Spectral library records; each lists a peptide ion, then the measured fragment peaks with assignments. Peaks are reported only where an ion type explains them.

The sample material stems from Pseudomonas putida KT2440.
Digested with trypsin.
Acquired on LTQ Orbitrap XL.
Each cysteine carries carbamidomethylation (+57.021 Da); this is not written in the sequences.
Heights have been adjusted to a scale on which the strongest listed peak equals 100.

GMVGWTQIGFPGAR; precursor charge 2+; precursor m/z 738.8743
m=946.51 i=100 [y9]
m=604.32 i=95 [y6]
m=400.23 i=61 [y4]
m=1189.61 i=47 [y11]
m=845.46 i=37 [y8]
m=717.40 i=35 [y7]
m=189.07 i=34 [b2]
m=159.09 i=18 [imm W]
m=175.12 i=16 [y1]
m=1132.58 i=5 [y10]
m=161.07 i=5 [a2]
m=547.30 i=5 [y5]
Estimated probability: 0.99